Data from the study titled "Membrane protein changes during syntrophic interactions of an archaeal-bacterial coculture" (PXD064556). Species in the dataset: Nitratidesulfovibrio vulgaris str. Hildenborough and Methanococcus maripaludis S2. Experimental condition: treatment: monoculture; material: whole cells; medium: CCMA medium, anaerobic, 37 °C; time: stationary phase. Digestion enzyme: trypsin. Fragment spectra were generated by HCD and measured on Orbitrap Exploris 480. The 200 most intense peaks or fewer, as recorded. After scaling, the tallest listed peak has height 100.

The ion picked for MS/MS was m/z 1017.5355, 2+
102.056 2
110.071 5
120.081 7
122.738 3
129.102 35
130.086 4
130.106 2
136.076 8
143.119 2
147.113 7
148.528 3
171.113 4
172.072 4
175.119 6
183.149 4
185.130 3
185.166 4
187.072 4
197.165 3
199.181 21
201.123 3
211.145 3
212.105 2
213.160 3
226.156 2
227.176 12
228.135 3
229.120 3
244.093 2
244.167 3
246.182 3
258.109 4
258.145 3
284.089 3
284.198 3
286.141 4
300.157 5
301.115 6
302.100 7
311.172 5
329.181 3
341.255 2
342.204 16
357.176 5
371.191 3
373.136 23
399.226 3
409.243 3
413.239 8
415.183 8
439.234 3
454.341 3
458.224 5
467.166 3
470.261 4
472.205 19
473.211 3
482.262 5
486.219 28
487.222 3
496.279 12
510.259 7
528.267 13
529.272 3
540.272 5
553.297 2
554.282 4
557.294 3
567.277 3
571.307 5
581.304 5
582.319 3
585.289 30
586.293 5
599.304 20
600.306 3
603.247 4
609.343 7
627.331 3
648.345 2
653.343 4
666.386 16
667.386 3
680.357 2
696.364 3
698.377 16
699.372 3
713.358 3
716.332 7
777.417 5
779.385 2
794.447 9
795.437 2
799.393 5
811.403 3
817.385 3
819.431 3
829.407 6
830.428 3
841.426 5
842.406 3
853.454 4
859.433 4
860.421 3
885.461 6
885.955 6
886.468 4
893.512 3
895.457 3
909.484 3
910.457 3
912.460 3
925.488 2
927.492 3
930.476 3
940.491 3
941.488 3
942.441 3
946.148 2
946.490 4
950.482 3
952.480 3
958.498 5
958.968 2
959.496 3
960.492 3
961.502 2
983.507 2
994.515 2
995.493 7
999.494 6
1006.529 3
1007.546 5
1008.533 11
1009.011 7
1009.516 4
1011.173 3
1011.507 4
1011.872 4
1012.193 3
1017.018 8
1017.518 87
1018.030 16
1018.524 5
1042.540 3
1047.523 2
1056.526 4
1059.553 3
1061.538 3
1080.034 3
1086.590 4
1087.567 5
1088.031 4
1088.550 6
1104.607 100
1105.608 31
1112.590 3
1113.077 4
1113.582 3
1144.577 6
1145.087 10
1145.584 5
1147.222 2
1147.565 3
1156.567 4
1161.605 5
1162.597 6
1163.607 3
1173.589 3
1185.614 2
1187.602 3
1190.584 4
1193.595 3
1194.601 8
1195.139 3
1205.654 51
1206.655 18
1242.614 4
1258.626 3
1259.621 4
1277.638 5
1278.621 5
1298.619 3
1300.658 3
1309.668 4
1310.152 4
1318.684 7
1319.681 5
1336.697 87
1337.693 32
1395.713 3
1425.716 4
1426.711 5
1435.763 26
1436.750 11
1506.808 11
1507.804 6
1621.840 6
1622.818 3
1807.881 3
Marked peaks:
ion	m/z
y1	147.113
y2	246.182
y3	409.243
y4	496.279
y6	666.386
y7	794.447
y8	893.512
y9	1007.546
y10	1104.607
y11	1205.654
y12	1336.697
y13	1435.763
y14	1506.808
y15	1621.840
y17	1807.881
b2	227.176
b3	342.204
b4	413.239
b5	528.267
b6	599.304
b7	698.377
b8	829.407
b9	930.476
b14	1425.716
y1-H2O	129.102
y1-NH3	130.086
y7-NH3	777.417
y10-H2O	1086.590
y10-NH3	1087.567
y12-H2O	1318.684
y17-H2O++	895.457
y18-NH3++	952.480
b5-H2O	510.259
b6-H2O	581.304
b7-H2O	680.357
b9-H2O	912.460
a2	199.181
a6	571.307
prec-H2O++	1008.533
prec-NH3++	1009.011
AV-CO internal	143.119
AV internal	171.113
DA internal	187.072
LS internal	201.123
PN internal	212.105
VQ internal	228.135
ID internal	229.120
ADA internal	258.109
GLS internal	258.145
DAV internal	286.141
IDA internal	300.157
DAD internal	302.100
PNV internal	311.172
ADAV internal	357.176
DADA internal	373.136
IDAD internal	415.183
PNVQ internal	439.234
immonium Y	136.076
y1-H2O iso1	130.106
b5 iso1	529.272
b6 iso1	600.306
y6 iso1	667.386
prec-NH3++ iso1	1009.516
y10 iso1	1105.608
y11 iso1	1206.655
y12-H2O iso1	1319.681
y12 iso1	1337.693
b14 iso1	1426.711
y14 iso1	1507.804
Putative peptide: LIDADAVMTPNVQGLSYVK
Chance of being right: 0.99
Runners-up: none close
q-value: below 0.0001 | Source protein: Cobyrinic acid a,c-diamide synthase:Cobyrinic acid a,c-diamide synthase CbiA (cbiA, Q6LX74) | Residues: 251-269 | Protein's organism: Methanococcus maripaludis | Residues the ladder does not order: none